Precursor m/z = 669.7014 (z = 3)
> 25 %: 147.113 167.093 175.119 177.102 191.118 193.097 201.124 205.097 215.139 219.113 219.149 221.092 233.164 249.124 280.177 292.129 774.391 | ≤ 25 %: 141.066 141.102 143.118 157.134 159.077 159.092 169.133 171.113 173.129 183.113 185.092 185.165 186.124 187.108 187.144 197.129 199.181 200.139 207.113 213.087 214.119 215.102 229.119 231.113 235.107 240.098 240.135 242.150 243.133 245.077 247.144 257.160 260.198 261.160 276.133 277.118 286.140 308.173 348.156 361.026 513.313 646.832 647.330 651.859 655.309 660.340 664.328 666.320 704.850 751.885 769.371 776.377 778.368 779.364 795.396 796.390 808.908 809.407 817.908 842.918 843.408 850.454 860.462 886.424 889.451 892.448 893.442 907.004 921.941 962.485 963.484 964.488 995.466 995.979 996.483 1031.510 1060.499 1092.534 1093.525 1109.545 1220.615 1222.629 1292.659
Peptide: H(cam)LQLAIRGDEELDSLIK, doubtful, 15%; alternatively (cam)-HLQLAIRGDEELDSLIK, doubtful, 10%
Localization is not certain.
Measured neutral mass: 2006.082 Da
Fragment matches (first sequence):
147.113	y1
167.093	a1
187.144	y3(2+)
260.198	y2
280.177	a2
308.173	b2
660.340	b11(2+)
774.391	b13(2+)
808.908	b14-H2O(2+)
809.407	b14-H2O(2+) isotope
817.908	b14(2+)
850.454	y15(2+)
907.004	y16(2+)

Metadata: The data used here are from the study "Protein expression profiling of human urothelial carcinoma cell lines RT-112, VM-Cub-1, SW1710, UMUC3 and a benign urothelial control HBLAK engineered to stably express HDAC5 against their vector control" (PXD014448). The sample material stems from Homo sapiens. Conditions of this sample: strain: VM-CUB-1; material: cultured cells; genotype: empty vector control; health: urothelial carcinoma; medium: DMEM GlutaMAX with 10% fetal calf serum. Proteolysis: trypsin. MS/MS on Q Exactive, fragmentation by HCD.